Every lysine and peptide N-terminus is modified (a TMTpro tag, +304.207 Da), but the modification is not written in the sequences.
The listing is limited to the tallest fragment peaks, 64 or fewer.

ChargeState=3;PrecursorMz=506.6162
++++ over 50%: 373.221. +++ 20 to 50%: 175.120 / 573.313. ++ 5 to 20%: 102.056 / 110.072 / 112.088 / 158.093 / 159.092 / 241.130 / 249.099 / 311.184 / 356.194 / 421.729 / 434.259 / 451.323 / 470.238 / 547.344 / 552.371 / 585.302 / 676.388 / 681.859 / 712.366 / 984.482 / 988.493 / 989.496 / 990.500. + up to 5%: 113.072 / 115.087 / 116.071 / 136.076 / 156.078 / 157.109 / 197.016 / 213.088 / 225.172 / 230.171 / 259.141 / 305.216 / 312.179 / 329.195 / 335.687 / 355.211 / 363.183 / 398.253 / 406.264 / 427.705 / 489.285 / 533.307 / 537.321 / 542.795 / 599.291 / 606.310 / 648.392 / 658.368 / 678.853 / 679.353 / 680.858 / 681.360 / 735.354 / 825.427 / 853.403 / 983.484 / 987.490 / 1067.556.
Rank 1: ELETRPDPTR, probability 99%
Chemical formula: C58[13C]7H109N17[15N]2O22 | Calculated monoisotopic mass: 1516.8170 Da | Explained intensity: 60% | Bond coverage: 6 of 9 | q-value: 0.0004 | Organism: Mus musculus | Measured neutral mass: 1516.827 Da | Order taken from the database: T4-R5, P6-D7, P8-T9
Marked peaks: Imm-E 102.056 | Imm-R-NH3 112.088 | y(1)-H2O 157.109 | y(1)-NH3 158.093 | y(1) 175.120 | internal PD 213.088 | y(2)-NH3 259.141 | tag ion 305.216 | y(3)-H2O 355.211 | y(3)-NH3 356.194 | y(3) 373.221 | a(1) 406.264 | y(7)^2 421.729 | b(1) 434.259 | y(4)-H2O 470.238 | y(9)^2 542.795 | b(2) 547.344 | b(7)^2 573.313 | y(5) 585.302 | a(3) 648.392 | b(3) 676.388 | y(7)-NH3 825.427 | y(9)-NH3 1067.556

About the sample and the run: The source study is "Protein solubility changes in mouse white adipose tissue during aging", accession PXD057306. The sample comes from Mus musculus. Tissue fractions run on short SDS gels, in-gel trypsin digestion, 18-plex TMT labeling, pooling, basic pH reverse phase fractionation; nano C18 90 min gradient, Q Exactive HF data-dependent HCD MS/MS. The sample: run type: fraction series; material: white adipose tissue; fraction: basic pH reverse phase fraction 12. The peptides result from digestion with trypsin. The fragmentation method was HCD, and the measurements were made on Q Exactive HF.